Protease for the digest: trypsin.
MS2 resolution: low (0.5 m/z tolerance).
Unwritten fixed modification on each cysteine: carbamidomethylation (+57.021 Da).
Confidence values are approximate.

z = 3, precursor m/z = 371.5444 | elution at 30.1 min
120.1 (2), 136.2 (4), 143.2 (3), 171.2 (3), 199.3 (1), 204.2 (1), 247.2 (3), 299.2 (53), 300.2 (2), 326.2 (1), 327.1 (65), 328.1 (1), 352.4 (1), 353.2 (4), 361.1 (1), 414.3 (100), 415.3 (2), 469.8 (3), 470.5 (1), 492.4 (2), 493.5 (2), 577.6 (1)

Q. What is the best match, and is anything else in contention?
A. KKASTHAVDR
Probability: 98%

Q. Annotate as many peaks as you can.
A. y5 2+ 299.2; b6 2+ 327.1; b9 2+ 469.8

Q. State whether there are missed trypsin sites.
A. Number missed: 2, directly after K1 and K2.